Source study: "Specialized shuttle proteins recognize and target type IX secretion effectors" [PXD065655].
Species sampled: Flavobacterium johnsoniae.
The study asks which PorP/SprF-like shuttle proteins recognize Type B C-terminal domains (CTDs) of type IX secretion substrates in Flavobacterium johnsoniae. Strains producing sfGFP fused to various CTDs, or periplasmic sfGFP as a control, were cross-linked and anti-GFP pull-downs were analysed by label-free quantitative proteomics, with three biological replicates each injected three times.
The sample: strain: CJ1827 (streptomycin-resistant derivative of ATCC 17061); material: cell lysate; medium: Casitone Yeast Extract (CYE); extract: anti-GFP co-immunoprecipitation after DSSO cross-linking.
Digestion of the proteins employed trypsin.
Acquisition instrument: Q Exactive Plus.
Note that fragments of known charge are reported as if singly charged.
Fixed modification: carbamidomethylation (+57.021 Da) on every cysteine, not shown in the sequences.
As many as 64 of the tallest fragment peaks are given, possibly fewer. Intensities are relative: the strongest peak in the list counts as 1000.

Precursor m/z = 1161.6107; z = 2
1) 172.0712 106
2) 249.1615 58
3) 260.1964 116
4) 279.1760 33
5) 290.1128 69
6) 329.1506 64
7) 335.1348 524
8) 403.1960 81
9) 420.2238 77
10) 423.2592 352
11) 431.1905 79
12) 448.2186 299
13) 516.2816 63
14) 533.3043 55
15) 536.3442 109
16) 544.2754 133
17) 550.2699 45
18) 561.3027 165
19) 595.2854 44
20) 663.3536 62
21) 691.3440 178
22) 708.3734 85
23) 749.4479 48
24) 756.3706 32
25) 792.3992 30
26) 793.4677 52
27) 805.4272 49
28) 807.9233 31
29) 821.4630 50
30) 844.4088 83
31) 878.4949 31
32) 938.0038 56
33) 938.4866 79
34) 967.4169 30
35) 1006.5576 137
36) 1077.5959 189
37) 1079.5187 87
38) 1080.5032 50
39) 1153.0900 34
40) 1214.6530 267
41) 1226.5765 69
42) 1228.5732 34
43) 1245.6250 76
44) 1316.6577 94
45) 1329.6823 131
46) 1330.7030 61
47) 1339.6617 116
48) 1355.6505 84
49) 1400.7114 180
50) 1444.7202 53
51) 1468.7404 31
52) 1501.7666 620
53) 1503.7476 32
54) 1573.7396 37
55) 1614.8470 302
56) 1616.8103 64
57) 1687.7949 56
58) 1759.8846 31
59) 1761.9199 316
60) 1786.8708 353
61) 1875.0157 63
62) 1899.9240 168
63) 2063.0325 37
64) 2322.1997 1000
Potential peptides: {"GNYLLFLTADHAGAENVIYLK": "confident, 99%"}
Modified residues: none
Calculated mass: 2321.2056 Da
Matched intensity: 81%
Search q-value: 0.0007
Explained peaks: 172.0712 is b2, 260.1964 is y2, 335.1348 is b3, 420.2238 is a4, 423.2592 is y3, 431.1905 is b4-NH3, 448.2186 is b4, 533.3043 is a5, 536.3442 is y4, 544.2754 is b5-NH3, 561.3027 is b5, 691.3440 is b6-NH3, 708.3734 is b6, 749.4479 is y6, 807.9233 is y15 2+, 821.4630 is b7, 844.4088 is b16 2+, 878.4949 is y7, 938.0038 is y17 2+, 1006.5576 is y9, 1077.5959 is y10, 1153.0900 is precursor-NH3 2+, 1214.6530 is y11, 1245.6250 is b11, 1316.6577 is b12, 1329.6823 is y12, 1355.6505 is b13-H2O, 1400.7114 is y13, 1444.7202 is b14, 1501.7666 is y14, 1573.7396 is b15, 1614.8470 is y15, 1687.7949 is b16, 1761.9199 is y16, 1786.8708 is b17, 1875.0157 is y17, 2063.0325 is b19, 2322.1997 is precursor